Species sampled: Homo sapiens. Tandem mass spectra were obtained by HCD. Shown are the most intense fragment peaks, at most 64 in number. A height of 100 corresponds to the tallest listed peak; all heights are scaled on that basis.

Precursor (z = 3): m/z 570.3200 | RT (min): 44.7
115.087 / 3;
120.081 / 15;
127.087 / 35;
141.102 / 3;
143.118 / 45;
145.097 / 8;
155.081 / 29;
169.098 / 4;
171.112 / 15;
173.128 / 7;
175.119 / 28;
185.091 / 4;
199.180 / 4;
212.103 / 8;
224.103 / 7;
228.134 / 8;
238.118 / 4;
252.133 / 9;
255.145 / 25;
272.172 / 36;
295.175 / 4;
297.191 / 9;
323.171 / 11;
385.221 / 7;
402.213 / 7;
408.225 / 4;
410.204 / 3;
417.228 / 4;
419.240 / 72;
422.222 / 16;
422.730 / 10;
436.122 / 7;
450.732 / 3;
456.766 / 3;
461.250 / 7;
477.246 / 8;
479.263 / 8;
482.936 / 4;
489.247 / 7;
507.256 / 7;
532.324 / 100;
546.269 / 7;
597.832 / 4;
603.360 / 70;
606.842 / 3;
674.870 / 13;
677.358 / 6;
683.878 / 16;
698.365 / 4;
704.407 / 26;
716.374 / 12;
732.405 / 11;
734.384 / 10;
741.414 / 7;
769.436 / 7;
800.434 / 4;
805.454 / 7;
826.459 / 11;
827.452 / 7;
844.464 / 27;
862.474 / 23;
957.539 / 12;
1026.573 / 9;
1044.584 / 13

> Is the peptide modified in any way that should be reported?
Nope.

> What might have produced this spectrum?
GLGPPGPASLGTTALFPR
Chance of being right: 90%

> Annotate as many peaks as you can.
y4 at 532.324 | y3 at 419.240 | y5 at 603.360 | a2 at 143.118 | y2 at 272.172 | internal GP-CO at 127.087 | internal GP at 155.081 | y1 at 175.119 | y8-H2O at 844.464 | y6 at 704.407 | y2-NH3 at 255.145 | y8 at 862.474 | y14-H2O²⁺ at 683.878 | b2 at 171.112 | imm. F at 120.081 | y10-H2O at 1044.584 | b9-H2O at 716.374 | internal PGPA at 323.171 | y15-H2O²⁺ at 732.405 | y17²⁺ at 826.459 | b9 at 734.384 | internal GPP at 252.133 | b3 at 228.134 | b6 at 479.263 | y7 at 805.454 | b6-H2O at 461.250 | y3-NH3 at 402.213 | internal PPGPAS at 507.256 | y15²⁺ at 741.414 | internal PA at 169.098 | internal PGPAS at 410.204 | y12-H2O²⁺ at 606.842 | internal PA-CO at 141.102

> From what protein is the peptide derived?
AT-rich interactive domain-containing protein 3A (ARID3A, Q99856), residues 158 to 175.

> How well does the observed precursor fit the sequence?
+4.3 ppm, based on a calculated m/z of 570.3175.

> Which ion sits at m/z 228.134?
m/z 228.134 is b3: the first 3 residues (GLG), charge 1+.

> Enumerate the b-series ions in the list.
b2, b3, b6 and b9.